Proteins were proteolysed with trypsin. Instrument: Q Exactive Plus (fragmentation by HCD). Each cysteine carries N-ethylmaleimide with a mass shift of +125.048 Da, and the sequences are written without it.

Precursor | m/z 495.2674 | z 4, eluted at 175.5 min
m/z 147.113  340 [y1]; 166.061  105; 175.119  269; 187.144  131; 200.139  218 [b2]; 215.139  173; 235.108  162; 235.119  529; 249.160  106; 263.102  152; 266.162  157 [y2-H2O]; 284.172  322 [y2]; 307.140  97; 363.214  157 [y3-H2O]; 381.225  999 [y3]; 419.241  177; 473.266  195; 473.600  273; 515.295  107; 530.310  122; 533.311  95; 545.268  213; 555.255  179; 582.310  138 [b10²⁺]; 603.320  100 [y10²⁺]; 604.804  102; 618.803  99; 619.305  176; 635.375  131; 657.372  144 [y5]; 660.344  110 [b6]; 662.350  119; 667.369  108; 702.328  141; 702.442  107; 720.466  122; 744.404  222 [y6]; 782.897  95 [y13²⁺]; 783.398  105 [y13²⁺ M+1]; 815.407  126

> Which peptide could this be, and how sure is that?
AKLTMDLKDFASYLPHK
How sure: 0.99
Lower-ranked matches: none

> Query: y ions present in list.
y1, y2, y3, y5, y6, y10 and y13.

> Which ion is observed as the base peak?
m/z: 381.225 | Ion: y3 | Description: the last 3 residues (PHK), charge 1+

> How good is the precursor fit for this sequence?
Theoretical m/z 495.2671; mass error +0.6 ppm.

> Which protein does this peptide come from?
TEP1-F (Tep4, M9PDR0), residues 323 to 339.